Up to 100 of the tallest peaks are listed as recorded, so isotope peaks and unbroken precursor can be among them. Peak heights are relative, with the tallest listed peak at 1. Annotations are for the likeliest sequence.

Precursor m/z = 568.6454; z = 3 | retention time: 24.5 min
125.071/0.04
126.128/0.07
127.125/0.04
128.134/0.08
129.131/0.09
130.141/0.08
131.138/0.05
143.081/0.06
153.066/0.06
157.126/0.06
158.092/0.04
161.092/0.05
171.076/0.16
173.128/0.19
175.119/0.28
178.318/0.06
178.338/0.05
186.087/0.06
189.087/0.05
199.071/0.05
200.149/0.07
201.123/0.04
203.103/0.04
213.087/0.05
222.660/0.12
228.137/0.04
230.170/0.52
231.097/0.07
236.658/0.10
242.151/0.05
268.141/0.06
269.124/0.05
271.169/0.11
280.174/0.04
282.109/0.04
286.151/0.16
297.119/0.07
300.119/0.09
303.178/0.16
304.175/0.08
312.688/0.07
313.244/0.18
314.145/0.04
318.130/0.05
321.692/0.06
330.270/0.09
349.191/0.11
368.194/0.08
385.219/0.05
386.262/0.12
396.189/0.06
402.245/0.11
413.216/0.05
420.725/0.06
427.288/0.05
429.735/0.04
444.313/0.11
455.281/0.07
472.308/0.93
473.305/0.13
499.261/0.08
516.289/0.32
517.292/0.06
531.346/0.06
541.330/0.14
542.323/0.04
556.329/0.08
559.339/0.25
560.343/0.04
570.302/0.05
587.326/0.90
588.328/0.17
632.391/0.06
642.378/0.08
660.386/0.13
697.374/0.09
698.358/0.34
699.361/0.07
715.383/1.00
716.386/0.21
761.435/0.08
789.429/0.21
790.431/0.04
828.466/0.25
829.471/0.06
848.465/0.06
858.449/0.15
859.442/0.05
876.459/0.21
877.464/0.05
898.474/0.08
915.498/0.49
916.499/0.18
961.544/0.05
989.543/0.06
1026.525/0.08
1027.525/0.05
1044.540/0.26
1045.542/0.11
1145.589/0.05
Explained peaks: {"126.128": "reporter ion", "127.125": "reporter ion", "128.134": "reporter ion", "129.131": "reporter ion", "130.141": "reporter ion", "131.138": "reporter ion", "158.092": "y1-NH3", "161.092": "ST-CO internal", "171.076": "ST-H2O internal", "173.128": "SL-CO internal", "175.119": "y1", "186.087": "AN internal", "189.087": "ST internal", "201.123": "SL internal", "203.103": "TE-CO internal", "213.087": "TE-H2O internal", "230.170": "intact tag", "231.097": "TE internal", "236.658": "b2++", "242.151": "LQ internal", "271.169": "b3-H2O++", "280.174": "b3++", "286.151": "y2-NH3", "300.119": "STE-H2O internal", "303.178": "y2", "314.145": "QAN internal", "318.130": "STE internal", "321.692": "b4-H2O++", "385.219": "y3-NH3", "402.245": "y3", "413.216": "QANV internal", "444.313": "a2", "455.281": "b2-NH3", "472.308": "b2", "499.261": "y4-NH3", "516.289": "y4", "517.292": "y4 isotope", "531.346": "a3", "541.330": "b3-H2O", "559.339": "b3", "560.343": "b3 isotope", "570.302": "y5-NH3", "587.326": "y5", "588.328": "y5 isotope", "632.391": "a4", "642.378": "b4-H2O", "660.386": "b4", "698.358": "y6-NH3", "699.361": "y6-NH3 isotope", "715.383": "y6", "716.386": "y6 isotope", "761.435": "a5", "789.429": "b5", "790.431": "b5 isotope", "828.466": "y7", "829.471": "y7 isotope", "848.465": "a6", "858.449": "b6-H2O", "859.442": "b6-NH3", "876.459": "b6", "877.464": "b6 isotope", "898.474": "y8-NH3", "915.498": "y8", "916.499": "y8 isotope", "961.544": "a7", "989.543": "b7", "1026.525": "y9-H2O", "1027.525": "y9-H2O isotope", "1044.540": "y9", "1045.542": "y9 isotope", "1145.589": "y10"}
Proposed peptide: NK(tmt)STESLQANVQR
Chance of being right: 0.99
PTMs: a TMT 6/10/11-plex tag on K2; Theoretical neutral mass: 1702.9165 Da; Explained intensity: 84%; Backbone bonds with an ion: 11 of 12; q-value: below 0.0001; Taxon: Homo sapiens; Observed mass: 1702.914 Da; Order taken from the database: N1-K2

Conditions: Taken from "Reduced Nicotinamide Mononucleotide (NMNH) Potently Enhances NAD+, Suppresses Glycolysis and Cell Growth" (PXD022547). The sample comes from Homo sapiens. The sample: material: cultured cells. Peptides were produced with trypsin as the protease. Precursors were fragmented using HCD; instrument: Orbitrap Fusion Lumos.